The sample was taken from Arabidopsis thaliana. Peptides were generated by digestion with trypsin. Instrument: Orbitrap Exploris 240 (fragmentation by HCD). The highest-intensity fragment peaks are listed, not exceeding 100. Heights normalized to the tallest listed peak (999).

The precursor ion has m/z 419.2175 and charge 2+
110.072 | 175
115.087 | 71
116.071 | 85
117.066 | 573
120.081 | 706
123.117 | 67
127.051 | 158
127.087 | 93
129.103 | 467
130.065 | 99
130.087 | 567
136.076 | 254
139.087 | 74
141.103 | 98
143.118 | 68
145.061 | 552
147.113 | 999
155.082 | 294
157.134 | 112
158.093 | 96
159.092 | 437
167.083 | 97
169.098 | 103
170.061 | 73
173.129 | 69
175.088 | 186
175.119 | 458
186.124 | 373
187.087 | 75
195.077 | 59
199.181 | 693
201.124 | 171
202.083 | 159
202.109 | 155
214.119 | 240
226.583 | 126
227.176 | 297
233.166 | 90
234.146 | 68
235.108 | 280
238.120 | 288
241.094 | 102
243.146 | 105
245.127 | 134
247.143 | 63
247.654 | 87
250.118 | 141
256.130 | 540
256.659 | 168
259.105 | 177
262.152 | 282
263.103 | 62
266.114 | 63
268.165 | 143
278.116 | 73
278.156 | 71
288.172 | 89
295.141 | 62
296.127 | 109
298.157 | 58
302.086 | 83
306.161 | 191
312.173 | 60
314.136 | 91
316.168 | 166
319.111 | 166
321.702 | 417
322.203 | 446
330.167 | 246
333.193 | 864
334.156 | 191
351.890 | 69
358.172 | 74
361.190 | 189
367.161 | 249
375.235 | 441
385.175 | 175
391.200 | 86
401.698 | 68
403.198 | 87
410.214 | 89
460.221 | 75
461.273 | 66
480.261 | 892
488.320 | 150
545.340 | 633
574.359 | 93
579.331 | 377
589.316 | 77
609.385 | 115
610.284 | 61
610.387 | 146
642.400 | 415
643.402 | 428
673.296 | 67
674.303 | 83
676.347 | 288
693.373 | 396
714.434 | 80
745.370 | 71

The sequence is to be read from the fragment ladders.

The precursor's neutral mass is 836.420 Da, given m/z 419.2175 and charge 2+.

y ladder from the C-terminus, baseline water + proton = 19.018:
y1 147.113: +128.095 = K
y2 333.193: +186.080 = W
y3 480.261: +147.068 = F
y4 579.331: +99.070 = V
y5 693.373: +114.042 = N
From the final y ion to the whole peptide (MH+): 144.05 = a gap that could be G + S

Beginning at a proton (1.007), read the b ions from the N-terminus:
b2 145.061: +144.054 = a gap that could be G + S
b3 259.105: +114.044 = N
b4 358.172: +99.067 = V
From the final b ion to the whole peptide (MH+ minus water): 461.25 = an unassigned stretch

These steps get as far as [144.054]NVFWK, leaving the gaps open.

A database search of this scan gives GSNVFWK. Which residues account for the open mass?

The gap of 144.054 is GS, calculated 144.053.
The whole peptide comes to 836.418 Da, against 836.420 measured.

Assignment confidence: very strong, 98%
Peak identities: 147.113 y(1) +K, 333.193 y(2) +W, 480.261 y(3) +F, 579.331 y(4) +V, 693.373 y(5) +N, 145.061 b(2) +GS, 259.105 b(3) +N, 358.172 b(4) +V, 129.103 y(1)-H2O, 130.087 y(1)-NH3, 316.168 y(2)-NH3, 676.347 y(5)-NH3, 127.051 b(2)-H2O, 241.094 b(3)-H2O, 117.066 a(2), 410.214 p-H2O++, 361.190 int NVF, 120.081 imm. F, 159.092 imm. W